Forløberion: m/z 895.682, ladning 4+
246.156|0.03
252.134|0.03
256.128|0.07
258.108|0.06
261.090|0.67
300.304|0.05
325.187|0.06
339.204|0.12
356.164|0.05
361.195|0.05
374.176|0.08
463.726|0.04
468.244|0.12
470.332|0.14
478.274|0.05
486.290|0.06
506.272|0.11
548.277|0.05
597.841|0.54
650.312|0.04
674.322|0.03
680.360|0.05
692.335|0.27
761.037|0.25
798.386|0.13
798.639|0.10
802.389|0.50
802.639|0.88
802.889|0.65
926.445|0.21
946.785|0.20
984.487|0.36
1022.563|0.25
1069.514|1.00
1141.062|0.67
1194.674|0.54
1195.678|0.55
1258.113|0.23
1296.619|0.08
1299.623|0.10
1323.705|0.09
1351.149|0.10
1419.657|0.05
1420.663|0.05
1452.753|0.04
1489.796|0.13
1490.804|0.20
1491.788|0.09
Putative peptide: EMLPGTLHGEPHPSEGPWGTPREDMAPLNLSAR
Reliability: probable, 90%
Calculated monoisotopic mass: 3578.7035 Da | Explained intensity: 60% | Bonds covered: 8 of 32 | From protein: Protein Wiz (Wiz, O88286) | Species: Mus musculus | Order not fixed by the main ion series: E1-M2, P4-L7, G9-E10, P11-H12, P13-E15, G16-S31, A32-R33
Assigned peaks: 246.156 = y2, 256.128 = internal-PGT, 261.090 = b2, 325.187 = internal-PLN, 356.164 = b3-H2O, 374.176 = b3, 506.272 = internal-PGTLH, 650.312 = b12^2, 761.037 = y21^3, 802.389 = y30^4, 802.639 = y30^4 13C, 802.889 = y30^4 13C2, 946.785 = y26^3, 984.487 = y18^2, 1069.514 = y30^3, 1141.062 = y21^2, 1258.113 = y23^2, 1299.623 = b12, 1351.149 = y25^2, 1419.657 = y26^2, 1452.753 = y13-NH3

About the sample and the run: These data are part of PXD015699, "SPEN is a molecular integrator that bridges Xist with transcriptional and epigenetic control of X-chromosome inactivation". The sample comes from Mus musculus. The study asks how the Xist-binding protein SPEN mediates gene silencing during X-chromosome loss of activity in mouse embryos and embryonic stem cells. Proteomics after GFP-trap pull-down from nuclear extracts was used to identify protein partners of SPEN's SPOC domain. Sample details: material: nuclear extract; extract: GFP-trap immunoprecipitate. The peptides come from proteins digested with trypsin. The peptide ions were fragmented by HCD; the mass spectrometer was Q Exactive HF-X.